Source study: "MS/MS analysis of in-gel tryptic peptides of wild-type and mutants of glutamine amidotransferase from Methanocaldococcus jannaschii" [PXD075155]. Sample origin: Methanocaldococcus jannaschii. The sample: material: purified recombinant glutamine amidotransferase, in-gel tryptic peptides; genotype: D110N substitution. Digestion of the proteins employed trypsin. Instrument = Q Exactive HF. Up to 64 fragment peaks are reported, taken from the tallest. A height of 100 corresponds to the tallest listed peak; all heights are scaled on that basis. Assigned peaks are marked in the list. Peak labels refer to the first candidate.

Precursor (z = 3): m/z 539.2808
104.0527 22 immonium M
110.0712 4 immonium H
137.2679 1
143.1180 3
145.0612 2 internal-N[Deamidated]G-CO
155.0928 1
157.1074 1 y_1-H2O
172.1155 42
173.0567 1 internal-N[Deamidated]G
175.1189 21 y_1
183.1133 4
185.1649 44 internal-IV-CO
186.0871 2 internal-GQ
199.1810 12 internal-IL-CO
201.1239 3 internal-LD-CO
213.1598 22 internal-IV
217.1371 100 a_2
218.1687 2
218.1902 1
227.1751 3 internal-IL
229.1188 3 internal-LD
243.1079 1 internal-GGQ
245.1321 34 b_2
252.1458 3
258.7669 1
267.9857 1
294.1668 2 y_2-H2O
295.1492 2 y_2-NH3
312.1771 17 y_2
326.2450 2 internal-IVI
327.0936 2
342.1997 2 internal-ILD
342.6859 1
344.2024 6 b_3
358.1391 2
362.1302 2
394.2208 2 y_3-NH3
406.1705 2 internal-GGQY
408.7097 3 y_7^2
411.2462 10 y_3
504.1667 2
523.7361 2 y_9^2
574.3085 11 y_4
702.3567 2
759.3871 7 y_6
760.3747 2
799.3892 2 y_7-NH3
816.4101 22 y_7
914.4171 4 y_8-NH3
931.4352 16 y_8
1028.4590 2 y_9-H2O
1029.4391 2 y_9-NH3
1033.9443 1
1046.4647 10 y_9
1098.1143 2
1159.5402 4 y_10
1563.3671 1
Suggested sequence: MIVILDN[Deamidated]GGQYVHR (prob. 0.99)
Chemical formula: C71H114N20O21S | Calculated monoisotopic mass: 1614.8188 Da | Bond coverage: 11 of 13 | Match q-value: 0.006 | Precursor neutral mass: 1614.821 Da | Order not fixed by the main ion series: M1-I2, G9-Q10